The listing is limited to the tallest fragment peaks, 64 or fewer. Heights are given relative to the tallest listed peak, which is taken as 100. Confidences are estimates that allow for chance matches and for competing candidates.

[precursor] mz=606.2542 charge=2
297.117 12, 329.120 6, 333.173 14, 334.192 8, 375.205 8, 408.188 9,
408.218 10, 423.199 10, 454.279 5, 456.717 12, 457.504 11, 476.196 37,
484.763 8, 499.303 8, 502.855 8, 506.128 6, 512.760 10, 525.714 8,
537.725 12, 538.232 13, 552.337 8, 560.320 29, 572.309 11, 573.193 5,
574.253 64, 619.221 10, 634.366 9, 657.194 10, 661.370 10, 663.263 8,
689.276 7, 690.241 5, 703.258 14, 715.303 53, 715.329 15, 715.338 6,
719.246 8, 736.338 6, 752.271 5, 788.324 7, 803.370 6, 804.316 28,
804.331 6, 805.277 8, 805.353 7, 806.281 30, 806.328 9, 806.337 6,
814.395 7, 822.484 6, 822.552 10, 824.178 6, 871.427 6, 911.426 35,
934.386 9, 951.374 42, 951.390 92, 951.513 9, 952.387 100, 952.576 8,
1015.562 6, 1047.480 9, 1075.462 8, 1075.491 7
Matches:
1. M(ox)LFDY(ph)LADK [90%]
PTMs: oxidation on M1 and phosphorylation on Y5; Bonds covered: 3 of 8; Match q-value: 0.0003; Organism: Homo sapiens; Observed mass: 1210.494 Da; Residues whose order the peaks leave open: M1-L2, D4-L6, A7-K9
Ions assigned: {"333.173": "y3 +ADK", "804.316": "y6 +DY(ph)L", "951.390": "y7 +F", "476.196": "y7^2", "408.188": "b3 +M(ox)LF", "574.253": "precursor-CH4SO^2", "952.387": "y7 isotope"}

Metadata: The sample under study is from Homo sapiens. Recorded for this sample: strain: HEK293T; material: cell lysate; extract: TiO2 phosphopeptide enrichment. Protein digestion was performed with trypsin.